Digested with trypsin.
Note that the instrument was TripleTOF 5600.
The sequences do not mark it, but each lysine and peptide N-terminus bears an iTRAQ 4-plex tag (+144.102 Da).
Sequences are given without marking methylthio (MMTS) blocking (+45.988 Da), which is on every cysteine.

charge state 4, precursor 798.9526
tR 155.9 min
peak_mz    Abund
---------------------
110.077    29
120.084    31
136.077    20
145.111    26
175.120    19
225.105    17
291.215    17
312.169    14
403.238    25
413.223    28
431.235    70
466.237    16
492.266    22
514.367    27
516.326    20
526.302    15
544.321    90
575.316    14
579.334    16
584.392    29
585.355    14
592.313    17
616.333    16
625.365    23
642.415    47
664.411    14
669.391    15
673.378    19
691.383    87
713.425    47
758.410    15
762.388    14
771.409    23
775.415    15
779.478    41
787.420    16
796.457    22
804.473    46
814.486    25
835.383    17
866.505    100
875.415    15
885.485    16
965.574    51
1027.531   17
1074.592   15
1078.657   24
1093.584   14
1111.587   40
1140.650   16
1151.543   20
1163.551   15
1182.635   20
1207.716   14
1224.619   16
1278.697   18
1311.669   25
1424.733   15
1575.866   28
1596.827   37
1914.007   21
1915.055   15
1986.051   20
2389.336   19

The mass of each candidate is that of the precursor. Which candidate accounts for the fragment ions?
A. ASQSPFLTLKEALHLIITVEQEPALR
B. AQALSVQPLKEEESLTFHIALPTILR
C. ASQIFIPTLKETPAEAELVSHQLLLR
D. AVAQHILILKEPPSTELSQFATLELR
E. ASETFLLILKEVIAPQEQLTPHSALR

It's C: ASQIFIPTLKETPAEAELVSHQLLLR. Matched b and y ions: 3 for A, 1 for B, 15 for C, 1 for D and 1 for E.

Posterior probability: 0.99
Ion assignments: [(175.12, "y1"), (403.24, "y10(3+)"), (413.22, "b3-18"), (431.24, "b3"), (466.24, "internal-SHQL"), (514.37, "y4"), (526.30, "b4-18"), (544.32, "b4"), (642.42, "y5"), (673.38, "b5-18"), (691.38, "b5"), (713.43, "internal-PTLKE"), (779.48, "y6"), (804.47, "b6"), (866.51, "y7"), (965.57, "y8"), (1078.66, "y9"), (1207.72, "y10"), (1575.87, "y14"), (1915.06, "b15"), (2389.34, "y20")]